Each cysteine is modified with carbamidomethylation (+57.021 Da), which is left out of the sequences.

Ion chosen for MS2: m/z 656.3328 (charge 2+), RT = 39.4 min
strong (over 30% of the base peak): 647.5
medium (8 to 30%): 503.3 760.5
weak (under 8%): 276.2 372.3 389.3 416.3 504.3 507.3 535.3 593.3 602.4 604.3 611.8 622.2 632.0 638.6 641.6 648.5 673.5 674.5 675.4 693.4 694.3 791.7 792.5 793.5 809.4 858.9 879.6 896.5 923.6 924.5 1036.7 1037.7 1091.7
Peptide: QFLYSAVSPDGK (99%)
Modified residues: none | Molecular formula: C60H90N14O19 | Calculated monoisotopic mass: 1310.6507 Da | Cleavages seen: 7 of 11 | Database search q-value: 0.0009 | Precursor neutral mass: 1310.651 Da | Stretches of unproven order: Q1-F2, P9-K12
Peak assignments: 647.5 -> precursor-18^2, 503.3 -> y5, 760.5 -> y8, 923.6 -> y9, 673.5 -> y7, 602.4 -> y6, 792.5 -> b7-17, 1036.7 -> y10, 416.3 -> y4, 535.3 -> b4-17, 504.3 -> y5 13C, 693.4 -> b6-17, 924.5 -> y9 13C, 372.3 -> b3-17, 791.7 -> b7-18, 793.5 -> b7-17 13C, 674.5 -> y7 13C, 1037.7 -> y10 13C, 694.3 -> b6-17 13C

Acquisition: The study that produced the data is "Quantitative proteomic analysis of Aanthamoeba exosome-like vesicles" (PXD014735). The sample was prepared from Acanthamoeba castellanii. Conditions of this sample: strain: ATCC 30010; material: extracellular vesicles from culture supernatant; medium: PYG medium (proteose peptone yeast extract glucose); extract: exosome-like vesicle protein, trypsin digest, desalted. Digested with trypsin. Spectra were recorded on LTQ Orbitrap using CID fragmentation. The fragment scans are low resolution (about ±0.5 m/z).